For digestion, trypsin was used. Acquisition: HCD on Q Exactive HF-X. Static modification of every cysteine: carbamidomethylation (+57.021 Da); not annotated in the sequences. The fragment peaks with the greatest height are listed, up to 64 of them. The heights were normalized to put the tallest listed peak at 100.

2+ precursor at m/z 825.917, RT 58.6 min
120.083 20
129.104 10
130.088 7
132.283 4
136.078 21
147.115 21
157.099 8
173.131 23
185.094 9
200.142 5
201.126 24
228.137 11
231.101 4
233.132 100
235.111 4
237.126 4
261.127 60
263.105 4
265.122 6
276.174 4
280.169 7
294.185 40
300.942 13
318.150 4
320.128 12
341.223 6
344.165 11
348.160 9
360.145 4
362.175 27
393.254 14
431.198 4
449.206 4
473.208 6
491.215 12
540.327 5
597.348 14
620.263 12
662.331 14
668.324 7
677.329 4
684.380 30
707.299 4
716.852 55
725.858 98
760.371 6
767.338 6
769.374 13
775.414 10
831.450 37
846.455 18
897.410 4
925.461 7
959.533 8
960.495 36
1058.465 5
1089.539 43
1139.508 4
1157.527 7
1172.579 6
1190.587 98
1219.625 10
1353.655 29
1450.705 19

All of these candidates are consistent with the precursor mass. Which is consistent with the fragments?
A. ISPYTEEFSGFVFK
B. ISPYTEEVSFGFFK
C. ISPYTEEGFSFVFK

The answer is A.

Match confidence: confident, 99%
Annotation: 147.12: y1, 294.19: y2, 393.25: y3, 540.33: y4, 597.35: y5, 684.38: y6, 831.45: y7, 960.50: y8, 1089.54: y9, 1190.59: y10, 1353.66: y11, 677.33: y11^2, 1450.71: y12, 725.86: y12^2, 769.37: y13^2, 201.13: b2, 129.10: y1-H2O, 130.09: y1-NH3, 276.17: y2-H2O, 1172.58: y10-H2O, 668.32: y11-H2O^2, 716.85: y12-H2O^2, 760.37: y13-H2O^2, 280.17: b3-H2O, 173.13: a2, 157.10: int. SP-CO, 185.09: int. SP, 231.10: int. TE, 233.13: int. PY-CO, 235.11: int. FS, 237.13: int. YT-CO, 261.13: int. PY, 265.12: int. YT, 344.17: int. PYT-H2O, 348.16: int. SPY, 360.15: int. TEE, 362.18: int. PYT, 449.21: int. SPYT, 620.26: int. PYTEE, 767.34: int. PYTEEF, 120.08: imm. F, 136.08: imm. Y